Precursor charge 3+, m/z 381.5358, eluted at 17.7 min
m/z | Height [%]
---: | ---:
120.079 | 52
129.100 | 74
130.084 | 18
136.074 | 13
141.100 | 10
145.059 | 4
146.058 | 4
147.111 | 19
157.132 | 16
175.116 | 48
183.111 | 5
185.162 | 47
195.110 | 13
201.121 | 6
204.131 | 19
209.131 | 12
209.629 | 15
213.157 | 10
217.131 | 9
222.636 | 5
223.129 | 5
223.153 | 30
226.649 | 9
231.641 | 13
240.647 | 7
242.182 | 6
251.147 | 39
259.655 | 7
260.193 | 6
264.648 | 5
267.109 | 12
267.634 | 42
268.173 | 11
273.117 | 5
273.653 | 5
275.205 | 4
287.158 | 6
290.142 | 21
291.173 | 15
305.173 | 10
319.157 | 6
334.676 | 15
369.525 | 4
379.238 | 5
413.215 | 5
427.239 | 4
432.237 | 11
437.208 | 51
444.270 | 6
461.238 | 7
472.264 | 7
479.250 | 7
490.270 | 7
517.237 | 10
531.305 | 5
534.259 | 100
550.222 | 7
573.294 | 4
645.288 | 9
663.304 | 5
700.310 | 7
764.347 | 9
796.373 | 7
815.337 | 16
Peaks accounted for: y1+ at 175.116; y2+ at 290.142; y3+ at 437.208; y4+ at 534.259; y4++ at 267.634; y5+ at 663.304; y6+ at 764.347; b2+ at 251.147; b3+ at 379.238; b4++ at 240.647; y2-NH3+ at 273.117; y4-NH3+ at 517.237; y5-H2O+ at 645.288; b4-H2O++ at 231.641; a2+ at 223.153; int(LK) at 242.182; imm. F at 120.079
Proposed sequence: HLKTEPFDR
Confidence in the match: 0.99
Runners-up: n/a
Calculated monoisotopic mass: 1141.5880 Da
Error: -2.1 ppm
Matched intensity: 46%
Bonds covered: 7 of 8
Measured neutral mass: 1141.586 Da
Order not fixed by the main ion series: H1-L2

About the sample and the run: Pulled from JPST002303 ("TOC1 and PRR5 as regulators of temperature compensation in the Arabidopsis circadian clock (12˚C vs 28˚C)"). The sample material stems from Arabidopsis thaliana. Enzymatic digestion was performed using trypsin. Spectra were acquired by HCD fragmentation; the instrument was Orbitrap Exploris 480.